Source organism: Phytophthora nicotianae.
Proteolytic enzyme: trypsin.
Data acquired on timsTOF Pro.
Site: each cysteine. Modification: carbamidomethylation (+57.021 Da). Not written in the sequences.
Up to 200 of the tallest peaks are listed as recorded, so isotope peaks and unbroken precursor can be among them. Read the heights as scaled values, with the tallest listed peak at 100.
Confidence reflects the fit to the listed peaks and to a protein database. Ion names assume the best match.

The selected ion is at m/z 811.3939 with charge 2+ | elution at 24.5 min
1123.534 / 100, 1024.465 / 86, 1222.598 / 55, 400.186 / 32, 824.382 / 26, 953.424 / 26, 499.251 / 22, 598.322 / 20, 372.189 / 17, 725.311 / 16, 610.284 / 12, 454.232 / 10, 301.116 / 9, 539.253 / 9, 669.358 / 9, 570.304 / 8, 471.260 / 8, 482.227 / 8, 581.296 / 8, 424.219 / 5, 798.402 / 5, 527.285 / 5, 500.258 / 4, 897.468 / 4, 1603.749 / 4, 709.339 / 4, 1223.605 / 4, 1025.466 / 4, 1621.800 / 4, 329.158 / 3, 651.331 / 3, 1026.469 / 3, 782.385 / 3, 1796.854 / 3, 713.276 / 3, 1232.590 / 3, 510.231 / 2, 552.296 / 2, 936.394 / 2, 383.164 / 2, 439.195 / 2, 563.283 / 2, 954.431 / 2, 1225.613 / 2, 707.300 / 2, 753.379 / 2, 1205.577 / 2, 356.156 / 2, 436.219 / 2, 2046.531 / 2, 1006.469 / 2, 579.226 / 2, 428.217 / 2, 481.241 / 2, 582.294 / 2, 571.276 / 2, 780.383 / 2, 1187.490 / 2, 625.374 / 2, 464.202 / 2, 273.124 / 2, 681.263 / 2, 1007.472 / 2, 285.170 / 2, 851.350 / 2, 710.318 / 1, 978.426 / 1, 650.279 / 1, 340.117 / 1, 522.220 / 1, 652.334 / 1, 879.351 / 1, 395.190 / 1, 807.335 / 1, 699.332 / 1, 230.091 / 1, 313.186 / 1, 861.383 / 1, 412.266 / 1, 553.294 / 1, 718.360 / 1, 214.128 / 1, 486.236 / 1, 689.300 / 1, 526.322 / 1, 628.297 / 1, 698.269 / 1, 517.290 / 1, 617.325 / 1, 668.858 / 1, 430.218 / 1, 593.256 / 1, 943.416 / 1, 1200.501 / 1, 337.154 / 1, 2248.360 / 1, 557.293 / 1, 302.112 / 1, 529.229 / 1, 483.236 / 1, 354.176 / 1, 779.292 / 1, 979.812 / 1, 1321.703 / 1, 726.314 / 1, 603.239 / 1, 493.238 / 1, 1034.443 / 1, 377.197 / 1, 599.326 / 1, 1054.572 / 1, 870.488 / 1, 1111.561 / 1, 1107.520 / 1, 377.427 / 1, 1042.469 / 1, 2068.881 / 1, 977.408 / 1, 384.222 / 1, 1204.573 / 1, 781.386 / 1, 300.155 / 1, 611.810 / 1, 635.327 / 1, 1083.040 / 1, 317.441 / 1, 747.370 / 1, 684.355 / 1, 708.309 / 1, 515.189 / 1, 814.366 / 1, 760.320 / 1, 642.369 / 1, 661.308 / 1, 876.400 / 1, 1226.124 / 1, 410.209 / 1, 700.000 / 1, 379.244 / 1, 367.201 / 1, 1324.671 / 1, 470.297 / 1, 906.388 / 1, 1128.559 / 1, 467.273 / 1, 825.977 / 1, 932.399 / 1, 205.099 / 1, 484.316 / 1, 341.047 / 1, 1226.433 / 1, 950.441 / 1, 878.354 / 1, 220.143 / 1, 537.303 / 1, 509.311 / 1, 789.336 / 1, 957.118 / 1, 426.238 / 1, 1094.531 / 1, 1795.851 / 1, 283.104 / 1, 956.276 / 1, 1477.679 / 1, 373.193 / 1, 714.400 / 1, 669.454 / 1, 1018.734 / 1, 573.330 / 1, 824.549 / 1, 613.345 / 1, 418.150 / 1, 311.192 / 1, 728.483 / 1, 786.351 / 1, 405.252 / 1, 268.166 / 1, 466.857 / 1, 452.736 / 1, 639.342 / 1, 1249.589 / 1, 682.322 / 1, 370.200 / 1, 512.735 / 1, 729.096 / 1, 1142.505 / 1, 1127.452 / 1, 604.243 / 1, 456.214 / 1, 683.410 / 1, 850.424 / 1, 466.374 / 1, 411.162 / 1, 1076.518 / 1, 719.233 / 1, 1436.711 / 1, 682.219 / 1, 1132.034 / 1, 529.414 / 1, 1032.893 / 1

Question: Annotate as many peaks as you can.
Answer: y10 (1123.534) | y9 (1024.465) | y11 (1222.598) | b4 (400.186) | y7 (824.382) | y8 (953.424) | b5 (499.251) | b6 (598.322) | a4 (372.189) | y6 (725.311) | y5 (610.284) | b3 (301.116) | y4 (539.253) | b7 (669.358) | a5 (471.260) | b5-NH3 (482.227) | b6-NH3 (581.296) | y3 (424.219) | b8 (798.402) | b5 iso1 (500.258) | b9 (897.468) | y11 iso1 (1223.605) | y9 iso1 (1025.466) | y9 iso2 (1026.469) | y8-NH3 (936.394) | b4-NH3 (383.164) | y8 iso1 (954.431) | y6-H2O (707.300) | y11-NH3 (1205.577) | int DNVV (428.217) | b5-H2O (481.241) | b6-NH3 iso1 (582.294) | b8-H2O (780.383) | a3 (273.124) | y4-NH3 (522.220) | int NVV (313.186) | y13++ (718.360) | y5-NH3 (593.256) | y6 iso1 (726.314) | b6 iso1 (599.326) | y11-H2O (1204.573) | b8-H2O iso1 (781.386) | int VAE (300.155) | y11++ (611.810) | y6-H2O iso1 (708.309) | b3-H2O (283.104) | a4 iso1 (373.193) | y9++ (512.735)

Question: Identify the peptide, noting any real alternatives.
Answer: ADNVVVAEVDADNYK
Estimated probability: 99%